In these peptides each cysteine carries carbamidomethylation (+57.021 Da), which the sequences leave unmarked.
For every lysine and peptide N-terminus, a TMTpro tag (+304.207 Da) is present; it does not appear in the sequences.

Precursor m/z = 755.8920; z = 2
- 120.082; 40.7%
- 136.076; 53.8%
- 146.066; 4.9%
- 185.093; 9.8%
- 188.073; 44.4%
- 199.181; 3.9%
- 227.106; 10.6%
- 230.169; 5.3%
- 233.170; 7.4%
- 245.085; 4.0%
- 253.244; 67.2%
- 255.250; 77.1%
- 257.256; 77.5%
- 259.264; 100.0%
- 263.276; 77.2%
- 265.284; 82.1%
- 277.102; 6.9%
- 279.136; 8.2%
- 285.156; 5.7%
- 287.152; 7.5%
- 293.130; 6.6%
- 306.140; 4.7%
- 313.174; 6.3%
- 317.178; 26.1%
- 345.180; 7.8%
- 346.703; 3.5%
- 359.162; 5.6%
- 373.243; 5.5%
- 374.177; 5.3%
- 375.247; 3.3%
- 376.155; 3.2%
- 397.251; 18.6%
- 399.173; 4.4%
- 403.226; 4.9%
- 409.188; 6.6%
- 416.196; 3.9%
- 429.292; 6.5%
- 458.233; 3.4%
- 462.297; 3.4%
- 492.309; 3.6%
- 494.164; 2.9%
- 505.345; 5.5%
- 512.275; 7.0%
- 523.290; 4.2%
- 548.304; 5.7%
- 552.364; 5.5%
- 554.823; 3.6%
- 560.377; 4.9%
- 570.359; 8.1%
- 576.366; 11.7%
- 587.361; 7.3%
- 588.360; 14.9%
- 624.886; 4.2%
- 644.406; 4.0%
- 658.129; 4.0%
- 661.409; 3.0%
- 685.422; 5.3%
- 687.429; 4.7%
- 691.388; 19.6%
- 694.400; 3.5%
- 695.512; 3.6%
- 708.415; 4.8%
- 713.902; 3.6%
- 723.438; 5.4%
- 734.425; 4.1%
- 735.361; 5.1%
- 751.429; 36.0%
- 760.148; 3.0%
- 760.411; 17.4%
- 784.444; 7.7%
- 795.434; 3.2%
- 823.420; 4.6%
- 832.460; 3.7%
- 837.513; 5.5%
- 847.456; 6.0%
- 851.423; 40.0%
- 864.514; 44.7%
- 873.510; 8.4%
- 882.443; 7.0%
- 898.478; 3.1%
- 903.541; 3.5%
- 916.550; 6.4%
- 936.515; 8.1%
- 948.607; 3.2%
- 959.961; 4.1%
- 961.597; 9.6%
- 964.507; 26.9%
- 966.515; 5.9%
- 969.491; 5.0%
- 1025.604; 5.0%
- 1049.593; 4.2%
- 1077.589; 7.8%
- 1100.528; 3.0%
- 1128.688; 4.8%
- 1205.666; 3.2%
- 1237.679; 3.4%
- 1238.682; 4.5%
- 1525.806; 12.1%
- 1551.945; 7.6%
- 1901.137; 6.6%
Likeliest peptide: GTLDCLLQTW, 65%
Precursor neutral mass: 1509.769 Da
Peak annotations: 416.196 y3-H2O; 576.366 b3; 691.388 b4; 851.423 b5; 936.515 a6; 964.507 b6; 1049.593 a7; 1077.589 b7

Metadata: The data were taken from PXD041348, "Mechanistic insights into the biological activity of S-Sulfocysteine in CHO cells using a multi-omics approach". This sample is of Cricetulus griseus origin. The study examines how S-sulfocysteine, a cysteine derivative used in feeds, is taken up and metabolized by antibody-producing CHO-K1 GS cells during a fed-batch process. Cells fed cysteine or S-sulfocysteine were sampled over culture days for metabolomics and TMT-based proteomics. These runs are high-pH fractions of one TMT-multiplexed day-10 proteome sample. Conditions of this sample: run type: fraction series; strain: CHO-K1 GS; material: cells; extract: tryptic peptides, high pH reversed-phase fraction; fraction: fraction 3. Digestion was done with trypsin. The data come from timsTOF Pro.